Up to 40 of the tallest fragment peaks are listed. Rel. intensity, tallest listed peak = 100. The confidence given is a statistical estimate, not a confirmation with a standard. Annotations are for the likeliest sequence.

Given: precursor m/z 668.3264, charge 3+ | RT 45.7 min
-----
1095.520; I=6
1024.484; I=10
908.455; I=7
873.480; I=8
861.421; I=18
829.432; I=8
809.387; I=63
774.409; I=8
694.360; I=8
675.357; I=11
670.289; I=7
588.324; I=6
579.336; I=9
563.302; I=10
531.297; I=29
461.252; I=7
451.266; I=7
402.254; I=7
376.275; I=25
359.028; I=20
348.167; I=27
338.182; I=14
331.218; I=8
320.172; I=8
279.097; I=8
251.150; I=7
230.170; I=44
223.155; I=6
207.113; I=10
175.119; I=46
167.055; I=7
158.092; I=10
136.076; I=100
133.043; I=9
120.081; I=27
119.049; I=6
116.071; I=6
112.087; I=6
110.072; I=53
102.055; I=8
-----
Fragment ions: nothing assigned
Plausible peptides: no peptide assigned
Neutral mass: 2001.957 Da

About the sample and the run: Sample origin: Homo sapiens. The sample: run type: fraction series; material: corneal stroma tissue (surgical lenticule); clinical group: myopia; tmt channels: low myopia (3 pools) and high myopia (3 pools); fraction: fraction 2. Protease for the digest: trypsin. Setup: Q Exactive, HCD.